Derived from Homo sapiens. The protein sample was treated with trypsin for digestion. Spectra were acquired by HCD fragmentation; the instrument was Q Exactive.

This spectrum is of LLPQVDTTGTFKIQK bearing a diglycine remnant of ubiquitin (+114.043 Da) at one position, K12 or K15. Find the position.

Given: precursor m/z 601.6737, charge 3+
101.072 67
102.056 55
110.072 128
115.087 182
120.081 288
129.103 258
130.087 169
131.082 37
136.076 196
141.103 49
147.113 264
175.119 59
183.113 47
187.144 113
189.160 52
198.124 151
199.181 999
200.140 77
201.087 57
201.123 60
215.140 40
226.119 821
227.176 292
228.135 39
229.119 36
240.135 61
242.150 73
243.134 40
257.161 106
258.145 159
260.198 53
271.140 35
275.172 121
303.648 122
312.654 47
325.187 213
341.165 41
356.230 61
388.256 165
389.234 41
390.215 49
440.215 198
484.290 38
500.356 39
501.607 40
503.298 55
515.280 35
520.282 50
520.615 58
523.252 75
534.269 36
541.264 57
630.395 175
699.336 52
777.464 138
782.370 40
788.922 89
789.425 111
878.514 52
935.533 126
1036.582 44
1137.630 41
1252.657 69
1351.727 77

Placement on K12 fits y1 at 147.113, y2 at 275.172 and y3 at 388.256; placement on K15 does not. K12 is the modified position, so the peptide reads LLPQVDTTGTFK[+114.0429]IQK.

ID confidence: secure, 99%
Fragment matches:
- a2, 199.181
- internal PQ, 226.119
- b2, 227.176
- imm. F, 120.081
- y1, 147.113
- y1-H2O, 129.103
- internal PQV, 325.187
- internal PQVD, 440.215
- y4, 630.395
- y1-NH3, 130.087
- y3, 388.256
- y2-NH3, 258.145
- internal PQ-CO, 198.124
- y5, 777.464
- y7, 935.533
- y2, 275.172
- y13++ 13C, 789.425
- y2-H2O, 257.161
- y13++, 788.922
- y11, 1351.727
- internal QV-CO, 200.140
- internal IQ, 242.150
- y10, 1252.657
- imm. Q, 101.072
- internal K[+114.0429]I, 356.230
- internal PQVDT, 541.264
- internal FK[+114.0429]I, 503.298
- y6, 878.514
- internal FK[+114.0429], 390.215
- y8, 1036.582
- y9, 1137.630
- y5++, 389.234
- internal QV, 228.135
- internal K[+114.0429]IQ, 484.290